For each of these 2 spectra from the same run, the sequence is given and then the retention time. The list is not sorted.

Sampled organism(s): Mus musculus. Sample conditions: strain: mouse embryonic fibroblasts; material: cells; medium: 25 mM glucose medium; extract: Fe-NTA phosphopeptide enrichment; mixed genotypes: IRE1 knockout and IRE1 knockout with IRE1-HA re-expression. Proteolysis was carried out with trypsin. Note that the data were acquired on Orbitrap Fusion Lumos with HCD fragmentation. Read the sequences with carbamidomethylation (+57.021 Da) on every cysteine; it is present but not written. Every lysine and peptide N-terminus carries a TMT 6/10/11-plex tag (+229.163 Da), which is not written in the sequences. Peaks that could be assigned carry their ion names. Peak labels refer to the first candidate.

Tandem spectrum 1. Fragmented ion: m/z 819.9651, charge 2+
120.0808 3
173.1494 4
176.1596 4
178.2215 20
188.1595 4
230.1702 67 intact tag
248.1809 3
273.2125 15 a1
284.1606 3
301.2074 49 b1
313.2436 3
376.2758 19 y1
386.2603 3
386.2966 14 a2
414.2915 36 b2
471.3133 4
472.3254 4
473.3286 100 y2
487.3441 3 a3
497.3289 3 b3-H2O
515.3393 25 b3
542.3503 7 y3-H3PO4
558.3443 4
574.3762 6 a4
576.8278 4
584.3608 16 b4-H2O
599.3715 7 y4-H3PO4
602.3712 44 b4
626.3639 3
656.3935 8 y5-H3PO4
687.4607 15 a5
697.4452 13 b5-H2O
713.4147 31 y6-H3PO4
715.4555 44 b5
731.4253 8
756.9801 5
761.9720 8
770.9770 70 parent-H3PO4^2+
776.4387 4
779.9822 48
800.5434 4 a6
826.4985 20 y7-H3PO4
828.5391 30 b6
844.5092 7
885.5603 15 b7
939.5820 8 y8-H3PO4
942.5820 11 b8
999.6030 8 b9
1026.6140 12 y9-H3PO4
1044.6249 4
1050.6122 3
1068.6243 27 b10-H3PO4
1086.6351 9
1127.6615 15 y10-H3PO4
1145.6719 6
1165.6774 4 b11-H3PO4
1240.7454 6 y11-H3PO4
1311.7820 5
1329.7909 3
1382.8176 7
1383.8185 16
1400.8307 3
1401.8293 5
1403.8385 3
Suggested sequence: AITSLLGGGS[Phospho]PK (prob. 99%)
Elution time: 179.2 minutes

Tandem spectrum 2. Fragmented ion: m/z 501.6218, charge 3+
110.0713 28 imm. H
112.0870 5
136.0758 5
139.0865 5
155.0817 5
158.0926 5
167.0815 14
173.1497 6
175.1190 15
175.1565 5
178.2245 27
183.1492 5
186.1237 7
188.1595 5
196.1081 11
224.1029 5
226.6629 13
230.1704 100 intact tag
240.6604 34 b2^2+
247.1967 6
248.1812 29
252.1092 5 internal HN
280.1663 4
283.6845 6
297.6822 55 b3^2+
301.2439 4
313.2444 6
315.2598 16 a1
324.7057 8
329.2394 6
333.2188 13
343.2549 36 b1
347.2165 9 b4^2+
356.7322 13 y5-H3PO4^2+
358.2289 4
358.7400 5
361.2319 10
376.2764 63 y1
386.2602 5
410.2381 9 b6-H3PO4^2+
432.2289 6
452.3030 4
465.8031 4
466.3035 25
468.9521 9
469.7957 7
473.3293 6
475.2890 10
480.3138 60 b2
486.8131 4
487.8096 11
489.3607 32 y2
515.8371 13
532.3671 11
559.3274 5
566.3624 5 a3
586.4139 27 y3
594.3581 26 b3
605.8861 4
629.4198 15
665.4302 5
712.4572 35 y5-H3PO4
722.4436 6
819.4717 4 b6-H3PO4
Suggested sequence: IHNVGS[Phospho]PLK (prob. 99%)
Elution time: 102.8 minutes